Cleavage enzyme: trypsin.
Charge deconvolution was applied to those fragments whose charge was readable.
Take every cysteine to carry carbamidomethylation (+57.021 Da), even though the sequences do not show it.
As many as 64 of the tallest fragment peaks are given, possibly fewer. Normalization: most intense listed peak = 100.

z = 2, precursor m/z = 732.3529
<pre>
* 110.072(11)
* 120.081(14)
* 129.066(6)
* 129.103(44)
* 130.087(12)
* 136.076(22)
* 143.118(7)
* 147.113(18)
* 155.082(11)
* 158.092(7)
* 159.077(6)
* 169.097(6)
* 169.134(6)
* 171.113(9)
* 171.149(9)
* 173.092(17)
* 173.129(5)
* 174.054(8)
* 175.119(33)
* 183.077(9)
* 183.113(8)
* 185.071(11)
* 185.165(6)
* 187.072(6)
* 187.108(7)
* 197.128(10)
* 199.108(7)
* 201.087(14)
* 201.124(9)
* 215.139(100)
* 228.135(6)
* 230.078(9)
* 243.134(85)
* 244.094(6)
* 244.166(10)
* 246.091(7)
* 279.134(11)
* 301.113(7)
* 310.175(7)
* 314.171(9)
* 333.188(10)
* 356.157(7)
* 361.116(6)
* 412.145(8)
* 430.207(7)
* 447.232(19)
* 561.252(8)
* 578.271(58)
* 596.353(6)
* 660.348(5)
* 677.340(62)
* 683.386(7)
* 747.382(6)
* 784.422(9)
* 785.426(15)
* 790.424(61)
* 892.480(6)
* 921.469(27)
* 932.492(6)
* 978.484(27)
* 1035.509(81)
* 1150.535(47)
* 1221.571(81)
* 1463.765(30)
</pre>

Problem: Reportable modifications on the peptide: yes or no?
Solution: None to report.

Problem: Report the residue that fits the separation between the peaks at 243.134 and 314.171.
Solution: The distance between the peaks is 71.037, which fits the residue mass of alanine (A), 71.037.

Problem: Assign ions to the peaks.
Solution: 158.092 is y1-NH3 | 159.077 is int. GT | 173.092 is int. EA-CO | 175.119 is y1 | 183.077 is int. EA-H2O | 187.072 is int. AD | 201.087 is int. EA | 215.139 is a2 | 230.078 is int. DGG | 243.134 is b2 | 244.094 is int. ADG | 246.091 is int. MN | 301.113 is int. ADGG | 314.171 is b3 | 333.188 is y3 | 361.116 is int. DGGM | 430.207 is y4-NH3 | 447.232 is y4 | 578.271 is y5 | 677.340 is y6 | 790.424 is y7 | 921.469 is y8 | 978.484 is y9 | 1035.509 is y10 | 1150.535 is y11 | 1221.571 is y12

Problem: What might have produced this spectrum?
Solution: LEADGGMLVMNGTR
Confidence: 99%

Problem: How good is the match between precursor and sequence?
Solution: By calculation the m/z is 732.3527, which means an error of +0.3 ppm.

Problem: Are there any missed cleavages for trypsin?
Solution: No site was missed.

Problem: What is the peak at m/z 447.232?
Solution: Assignment for m/z 447.232: y4, i.e. the last 4 residues (NGTR), charge 1+.